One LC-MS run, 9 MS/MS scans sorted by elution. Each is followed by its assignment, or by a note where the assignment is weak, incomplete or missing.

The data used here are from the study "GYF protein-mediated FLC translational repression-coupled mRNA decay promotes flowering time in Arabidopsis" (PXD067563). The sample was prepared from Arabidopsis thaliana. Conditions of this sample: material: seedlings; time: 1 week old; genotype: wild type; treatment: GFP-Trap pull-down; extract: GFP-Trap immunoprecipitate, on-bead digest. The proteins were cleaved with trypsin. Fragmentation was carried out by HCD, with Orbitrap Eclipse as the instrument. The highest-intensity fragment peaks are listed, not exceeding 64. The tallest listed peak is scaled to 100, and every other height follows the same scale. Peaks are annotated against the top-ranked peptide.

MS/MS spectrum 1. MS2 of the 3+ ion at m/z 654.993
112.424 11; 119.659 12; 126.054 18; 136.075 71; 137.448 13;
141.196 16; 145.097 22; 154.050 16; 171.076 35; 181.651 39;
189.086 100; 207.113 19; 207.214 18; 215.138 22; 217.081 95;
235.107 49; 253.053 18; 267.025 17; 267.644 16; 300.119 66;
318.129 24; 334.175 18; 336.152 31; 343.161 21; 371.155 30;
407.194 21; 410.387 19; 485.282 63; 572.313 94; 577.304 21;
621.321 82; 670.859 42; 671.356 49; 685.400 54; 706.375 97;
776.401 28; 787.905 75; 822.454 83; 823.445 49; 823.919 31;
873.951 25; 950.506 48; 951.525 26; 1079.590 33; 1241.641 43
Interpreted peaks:
imm(Y)	136.075
a2	189.086
internal AY-CO	207.113
y2	215.138
b2	217.081
internal AY	235.107
b3-H2O	300.119
b3	318.129
internal YAV	334.175
internal TAY	336.152
b4-H2O	371.155
internal TAYA	407.194
y4	485.282
y5	572.313
y10 2+	621.321
y11 2+	670.859
y11 2+ isotope	671.356
y6	685.400
y12 2+	706.375
y13 2+	787.905
y7	822.454
y15 2+	873.951
y8	950.506
y10	1241.641
Possible peptides:
* SETAYAVYQQHLSNRPV (confident, 99%)
Calculated mass: 1961.9595 Da
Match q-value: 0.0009

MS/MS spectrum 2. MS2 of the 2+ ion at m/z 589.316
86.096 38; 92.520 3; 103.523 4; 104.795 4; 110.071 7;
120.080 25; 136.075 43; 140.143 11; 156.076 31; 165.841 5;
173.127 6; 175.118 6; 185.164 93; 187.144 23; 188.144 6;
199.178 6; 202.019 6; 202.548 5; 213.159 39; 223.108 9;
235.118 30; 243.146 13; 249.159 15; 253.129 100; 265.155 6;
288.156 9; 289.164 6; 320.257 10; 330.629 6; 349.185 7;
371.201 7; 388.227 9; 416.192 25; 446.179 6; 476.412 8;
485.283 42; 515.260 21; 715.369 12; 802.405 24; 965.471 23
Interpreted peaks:
imm(L/I)	86.096
imm(H)	110.071
imm(Y)	136.075
y1	156.076
a2	185.164
b2	213.159
y2-H2O	235.118
y2	253.129
internal SSI	288.156
y6-H2O 2+	349.185
y3	416.192
y4	515.260
y6	715.369
y7	802.405
y8	965.471
Possible peptides:
* VLYSSIVYPH (confident, 99%)
Calculated mass: 1176.6179 Da
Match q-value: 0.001
Source protein: Soluble inorganic pyrophosphatase 2 (PPA2, P21216)
Location: 83-92

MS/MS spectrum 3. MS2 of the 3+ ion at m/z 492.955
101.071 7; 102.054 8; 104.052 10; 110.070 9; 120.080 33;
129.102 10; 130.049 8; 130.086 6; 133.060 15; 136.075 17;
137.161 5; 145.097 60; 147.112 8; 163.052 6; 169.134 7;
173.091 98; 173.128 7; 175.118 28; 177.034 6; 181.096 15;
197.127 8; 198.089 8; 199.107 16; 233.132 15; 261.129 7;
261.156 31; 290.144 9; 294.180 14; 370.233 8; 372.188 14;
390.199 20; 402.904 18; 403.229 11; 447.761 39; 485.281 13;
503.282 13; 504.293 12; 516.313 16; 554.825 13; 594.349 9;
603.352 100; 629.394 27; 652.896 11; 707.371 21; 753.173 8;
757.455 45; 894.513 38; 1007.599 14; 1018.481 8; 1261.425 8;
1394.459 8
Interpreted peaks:
imm(Q)	101.071
imm(H)	110.070
a2	145.097
internal VP-CO	169.134
b2	173.091
y1	175.118
internal PT-H2O	181.096
internal VP	197.127
internal PT	199.107
y2	290.144
y3	403.229
y7 2+	447.761
y4	516.313
y9 2+	554.825
y10 2+	603.352
y5	629.394
y6	757.455
y7	894.513
y8	1007.599
Possible peptides:
* TAVPTIHQIILDR (confident, 99%)
Calculated mass: 1475.8460 Da
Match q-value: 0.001

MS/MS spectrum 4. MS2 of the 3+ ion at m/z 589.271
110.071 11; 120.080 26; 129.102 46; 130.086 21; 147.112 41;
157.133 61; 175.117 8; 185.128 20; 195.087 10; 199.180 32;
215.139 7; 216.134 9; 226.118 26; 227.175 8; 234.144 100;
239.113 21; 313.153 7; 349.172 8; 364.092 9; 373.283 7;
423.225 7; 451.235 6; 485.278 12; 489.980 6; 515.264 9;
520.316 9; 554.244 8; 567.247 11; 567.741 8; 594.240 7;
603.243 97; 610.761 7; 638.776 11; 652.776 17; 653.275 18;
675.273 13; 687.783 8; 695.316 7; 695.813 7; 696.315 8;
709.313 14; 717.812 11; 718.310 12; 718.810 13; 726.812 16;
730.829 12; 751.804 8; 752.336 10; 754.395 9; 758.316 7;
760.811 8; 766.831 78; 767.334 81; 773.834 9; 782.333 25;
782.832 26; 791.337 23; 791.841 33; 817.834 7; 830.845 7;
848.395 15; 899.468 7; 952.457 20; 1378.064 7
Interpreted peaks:
imm(F)	120.080
y1-H2O	129.102
y1-NH3	130.086
y1	147.112
a2	157.133
b2	185.128
y2-H2O	216.134
y2	234.144
y3	349.172
y13-H2O 2+	717.812
y13-NH3 2+	718.310
y13-NH3 2+ isotope	718.810
y13 2+	726.812
y14-H2O 2+	782.333
y14-NH3 2+	782.832
y14 2+	791.337
y14 2+ isotope	791.841
Possible peptides:
* ALETAFAQYGDVIDSK, carrying a calcium ion in place of two protons (+37.947 Da) at an undetermined site (tentative, 40%)

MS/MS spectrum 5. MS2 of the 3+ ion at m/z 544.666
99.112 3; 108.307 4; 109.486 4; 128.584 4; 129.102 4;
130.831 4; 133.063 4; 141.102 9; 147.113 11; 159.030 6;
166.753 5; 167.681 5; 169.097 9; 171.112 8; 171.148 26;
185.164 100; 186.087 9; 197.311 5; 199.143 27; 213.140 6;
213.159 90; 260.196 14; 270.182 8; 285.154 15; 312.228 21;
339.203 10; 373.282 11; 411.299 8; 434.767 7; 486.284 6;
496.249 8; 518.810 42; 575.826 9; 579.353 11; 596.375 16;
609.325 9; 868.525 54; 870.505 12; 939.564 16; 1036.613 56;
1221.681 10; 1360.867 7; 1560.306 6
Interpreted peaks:
y1-H2O	129.102
internal PA-CO	141.102
y1	147.113
internal PA	169.097
internal VA	171.112
internal VV-CO	171.148
a2	185.164
internal AN	186.087
internal VV	199.143
b2	213.159
y2	260.196
internal VVA	270.182
internal VAN	285.154
b3	312.228
y3	373.282
b4	411.299
y8 2+	434.767
y10 2+	518.810
y11 2+	575.826
b6-NH3	579.353
b6	596.375
y8	868.525
y9	939.564
y10	1036.613
y12	1221.681
Possible peptides:
* VLVVANPANT[-18.0106]NALILK (leaning, 80%)

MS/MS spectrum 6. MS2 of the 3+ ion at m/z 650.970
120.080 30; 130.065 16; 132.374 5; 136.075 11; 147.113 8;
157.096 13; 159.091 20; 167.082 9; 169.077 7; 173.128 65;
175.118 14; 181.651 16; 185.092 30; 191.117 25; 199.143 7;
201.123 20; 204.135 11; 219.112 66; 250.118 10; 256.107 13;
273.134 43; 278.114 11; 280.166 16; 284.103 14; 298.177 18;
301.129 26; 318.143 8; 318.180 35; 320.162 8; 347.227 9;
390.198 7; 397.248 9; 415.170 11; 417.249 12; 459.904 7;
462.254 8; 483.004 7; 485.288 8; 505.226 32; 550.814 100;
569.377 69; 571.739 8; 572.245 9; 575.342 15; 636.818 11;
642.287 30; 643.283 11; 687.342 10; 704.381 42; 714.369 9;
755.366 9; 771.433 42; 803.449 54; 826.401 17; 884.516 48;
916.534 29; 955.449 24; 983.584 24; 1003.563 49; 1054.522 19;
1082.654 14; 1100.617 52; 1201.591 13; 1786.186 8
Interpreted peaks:
imm(F)	120.080
imm(Y)	136.075
y1	147.113
imm(W)	159.091
y2	204.135
a2	273.134
b2-NH3	284.103
b2	301.129
internal AFV	318.180
internal TAF	320.162
y4	390.198
b3	415.170
y5	505.226
y12 2+	636.818
y6	642.287
y13 2+	687.342
y7	755.366
y8	826.401
y9	955.449
y10	1054.522
y11	1201.591
Possible peptides:
* NWNYTAFVEAIHN[+0.9840]GEGK (confident, 99%)
Calculated mass: 1949.8908 Da
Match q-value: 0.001

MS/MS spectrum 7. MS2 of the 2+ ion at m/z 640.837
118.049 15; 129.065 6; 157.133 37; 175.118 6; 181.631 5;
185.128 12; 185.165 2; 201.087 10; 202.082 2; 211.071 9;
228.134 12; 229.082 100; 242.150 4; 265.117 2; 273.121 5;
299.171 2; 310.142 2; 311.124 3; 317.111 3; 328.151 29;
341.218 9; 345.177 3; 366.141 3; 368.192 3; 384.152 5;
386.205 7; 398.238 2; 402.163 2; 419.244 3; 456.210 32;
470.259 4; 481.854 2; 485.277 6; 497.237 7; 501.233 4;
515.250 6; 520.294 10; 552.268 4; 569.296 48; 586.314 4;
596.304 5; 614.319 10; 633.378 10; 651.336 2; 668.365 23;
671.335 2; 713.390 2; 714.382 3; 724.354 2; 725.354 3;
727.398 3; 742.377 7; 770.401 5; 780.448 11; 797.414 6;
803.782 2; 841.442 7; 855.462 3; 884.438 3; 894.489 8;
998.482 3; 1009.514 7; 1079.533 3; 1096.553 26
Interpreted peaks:
a2	157.133
y1	175.118
b2	185.128
internal SN[+0.9840]N	317.111
y3	419.244
b5	501.233
y4	520.294
y5	633.378
y6	780.448
y7	894.489
y8	1009.514
y9-NH3	1079.533
y9	1096.553
Possible peptides:
* AISN[+0.9840]NFLTLMR (tentative, 50%)
* AISNN[+0.9840]FLTLMR (tentative, 45%)
Too few site-determining ions to place the modification firmly.

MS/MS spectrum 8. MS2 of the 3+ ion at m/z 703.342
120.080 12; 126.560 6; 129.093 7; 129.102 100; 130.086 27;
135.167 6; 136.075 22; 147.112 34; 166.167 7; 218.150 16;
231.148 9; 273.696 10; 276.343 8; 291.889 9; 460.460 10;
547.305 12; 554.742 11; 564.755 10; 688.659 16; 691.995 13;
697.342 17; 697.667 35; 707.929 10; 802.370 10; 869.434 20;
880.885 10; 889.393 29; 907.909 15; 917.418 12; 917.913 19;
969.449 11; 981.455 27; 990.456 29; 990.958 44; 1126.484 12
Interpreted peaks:
imm(F)	120.080
y1-H2O	129.102
y1-NH3	130.086
imm(Y)	136.075
y1	147.112
y2	218.150
y5	547.305
y10-H2O 2+	554.742
precursor-H2O 3+	697.342
precursor-NH3 3+	697.667
b7	869.434
b15-NH3 2+	880.885
b15 2+	889.393
y16-H2O 2+	907.909
b17 2+	981.455
y17 2+	990.456
y17 2+ isotope	990.958
y10	1126.484
Possible peptides:
* KFETLSYLPDLTDSELAK plus a calcium ion in place of two protons (+37.947 Da), site not determined (tentative, 40%)

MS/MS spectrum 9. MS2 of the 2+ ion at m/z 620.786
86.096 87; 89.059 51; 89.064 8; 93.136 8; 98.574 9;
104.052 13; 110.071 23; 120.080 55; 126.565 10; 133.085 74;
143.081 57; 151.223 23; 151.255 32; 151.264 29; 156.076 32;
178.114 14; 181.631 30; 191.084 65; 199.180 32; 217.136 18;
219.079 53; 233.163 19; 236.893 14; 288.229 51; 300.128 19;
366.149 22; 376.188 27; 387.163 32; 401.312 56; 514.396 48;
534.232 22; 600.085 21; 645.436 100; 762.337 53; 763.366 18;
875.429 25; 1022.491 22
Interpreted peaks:
imm(L/I)	86.096
imm(M)	104.052
imm(H)	110.071
imm(F)	120.080
y1	156.076
a2	191.084
b2	219.079
y3	300.128
b3	366.149
internal FLD	376.188
y4	387.163
y5	534.232
y7	762.337
y8	875.429
y9	1022.491
Possible peptides:
* SMFLDLFSGSH (confident, 99%)
Calculated mass: 1239.5594 Da
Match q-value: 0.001